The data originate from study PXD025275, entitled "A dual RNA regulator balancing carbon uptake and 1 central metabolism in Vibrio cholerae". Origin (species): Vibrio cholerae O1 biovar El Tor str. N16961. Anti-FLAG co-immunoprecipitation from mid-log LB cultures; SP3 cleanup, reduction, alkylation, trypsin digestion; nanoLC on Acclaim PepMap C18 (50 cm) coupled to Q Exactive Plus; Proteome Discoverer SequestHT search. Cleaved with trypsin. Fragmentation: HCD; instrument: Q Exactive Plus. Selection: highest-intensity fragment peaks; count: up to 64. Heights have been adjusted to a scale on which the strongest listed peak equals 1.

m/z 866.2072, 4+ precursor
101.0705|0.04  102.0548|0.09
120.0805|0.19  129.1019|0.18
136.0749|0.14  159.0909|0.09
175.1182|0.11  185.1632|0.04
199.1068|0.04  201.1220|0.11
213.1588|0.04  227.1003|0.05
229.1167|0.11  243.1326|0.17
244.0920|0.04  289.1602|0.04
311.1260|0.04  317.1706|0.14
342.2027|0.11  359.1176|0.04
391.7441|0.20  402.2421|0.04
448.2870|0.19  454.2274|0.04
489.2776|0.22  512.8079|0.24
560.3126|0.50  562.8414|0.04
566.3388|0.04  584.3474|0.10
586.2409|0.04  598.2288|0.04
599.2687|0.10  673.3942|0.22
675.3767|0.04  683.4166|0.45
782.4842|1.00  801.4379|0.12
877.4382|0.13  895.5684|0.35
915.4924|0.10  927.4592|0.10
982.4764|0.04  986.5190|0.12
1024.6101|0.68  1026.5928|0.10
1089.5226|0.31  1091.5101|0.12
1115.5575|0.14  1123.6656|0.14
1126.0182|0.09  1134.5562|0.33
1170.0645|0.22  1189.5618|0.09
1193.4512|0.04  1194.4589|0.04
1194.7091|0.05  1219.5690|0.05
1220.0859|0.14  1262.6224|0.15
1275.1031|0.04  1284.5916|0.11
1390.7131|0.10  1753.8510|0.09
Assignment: RVLQSVVIEVAGDDQVTFDKFEANQLASLNR - 99%
Mods: none
Calculated mass: 3460.7950 Da
Share of listed intensity explained: 68%
Backbone bonds with an ion: 16 of 30
Protein match: Na(+)-translocating NADH-quinone reductase subunit A (nqrA, Q9KPS1)
Protein's organism: Vibrio cholerae
Labelled peaks:
175.1182 y1
289.1602 y2
402.2421 y3
489.2776 y4
560.3126 y5
673.3942 y6
915.4924 y8
986.5190 y9
877.4382 y15²⁺
1170.0645 y21²⁺
584.3474 b5
683.4166 b6
782.4842 b7
391.7441 b7²⁺
895.5684 b8
448.2870 b8²⁺
1024.6101 b9
512.8079 b9²⁺
1123.6656 b10
1194.7091 b11
1126.0182 y20-NH3²⁺
1275.1031 y23-H2O²⁺
120.0805 b2-NH3²⁺
566.3388 b5-H2O
675.3767 b13-NH3²⁺
185.1632 VL-CO internal
201.1220 VT internal
213.1588 VL internal
229.1167 EV internal
243.1326 IE internal
244.0920 DQ internal
342.2027 VIE internal
359.1176 DDQ internal
101.0705 imm Q
102.0548 imm E